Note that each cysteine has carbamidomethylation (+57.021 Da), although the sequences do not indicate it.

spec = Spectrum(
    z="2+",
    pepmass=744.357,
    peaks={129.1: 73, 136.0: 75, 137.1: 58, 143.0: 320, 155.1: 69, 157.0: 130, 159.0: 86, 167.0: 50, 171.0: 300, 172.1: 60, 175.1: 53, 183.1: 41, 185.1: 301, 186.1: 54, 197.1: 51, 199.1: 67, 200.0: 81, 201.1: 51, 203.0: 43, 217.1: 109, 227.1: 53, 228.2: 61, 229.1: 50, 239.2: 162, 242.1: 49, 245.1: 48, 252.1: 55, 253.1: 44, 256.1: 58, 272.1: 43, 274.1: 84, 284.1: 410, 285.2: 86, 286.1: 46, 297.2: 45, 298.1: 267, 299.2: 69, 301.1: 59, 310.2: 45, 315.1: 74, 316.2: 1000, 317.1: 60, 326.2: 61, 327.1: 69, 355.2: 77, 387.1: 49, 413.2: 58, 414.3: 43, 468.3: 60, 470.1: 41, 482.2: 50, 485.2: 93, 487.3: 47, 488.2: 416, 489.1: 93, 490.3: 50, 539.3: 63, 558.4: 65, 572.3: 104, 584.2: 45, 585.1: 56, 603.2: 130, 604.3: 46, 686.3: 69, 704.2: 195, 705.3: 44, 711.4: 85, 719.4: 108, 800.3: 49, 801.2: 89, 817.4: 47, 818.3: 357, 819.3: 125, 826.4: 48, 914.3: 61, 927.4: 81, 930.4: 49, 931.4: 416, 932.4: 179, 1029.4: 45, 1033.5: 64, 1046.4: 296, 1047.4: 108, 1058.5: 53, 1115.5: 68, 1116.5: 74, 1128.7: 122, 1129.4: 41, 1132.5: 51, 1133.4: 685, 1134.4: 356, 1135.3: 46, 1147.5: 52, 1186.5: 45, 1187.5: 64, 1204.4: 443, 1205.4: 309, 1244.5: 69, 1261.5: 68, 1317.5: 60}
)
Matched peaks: 185.1 y1 +R[Label:13C(6)15N(4)], 316.2 y2 +M, 488.2 y4 +GD, 603.2 y5 +D, 704.2 y6 +T, 818.3 y7 +N, 931.4 y8 +L, 1046.4 y9 +D, 1133.4 y10 +S, 1204.4 y11 +A, 1317.5 y12 +L, 171.0 b2 +GL, 284.1 b3 +L, 355.2 b4 +A, 167.0 y1-H2O, 298.1 y2-H2O, 413.2 y3-H2O, 470.1 y4-H2O, 585.1 y5-H2O, 686.3 y6-H2O, 800.3 y7-H2O, 801.2 y7-NH3, 914.3 y8-NH3, 1115.5 y10-H2O, 1116.5 y10-NH3, 1186.5 y11-H2O, 1187.5 y11-NH3, 539.3 b6-H2O, 143.0 a2, 256.1 a3, 327.1 a4, 489.1 y4 13C, 604.3 y5 13C, 705.3 y6 13C, 819.3 y7 13C, 932.4 y8 13C, 1047.4 y9 13C, 1134.4 y10 13C, 1205.4 y11 13C
Likeliest peptide: GLLASDLNTDGDMR[Label:13C(6)15N(4)] [0.99]
Mods: a heavy SILAC label on R14; Elemental formula: C53[13C]6H100N14[15N]4O24S; Theoretical neutral mass: 1486.6961 Da; Backbone bonds with an ion: 11 of 13; Protein match: Transcriptional repressor p66-alpha (GATAD2A, Q86YP4); Location: 34-47; Species: Homo sapiens; Residues whose order the peaks leave open: G1-L2, G11-D12

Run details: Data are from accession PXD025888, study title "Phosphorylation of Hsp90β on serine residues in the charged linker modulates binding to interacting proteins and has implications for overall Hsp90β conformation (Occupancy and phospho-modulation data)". The sample under study is from Homo sapiens. Instrument = Orbitrap Fusion. MS2 resolution: low (0.5 m/z tolerance).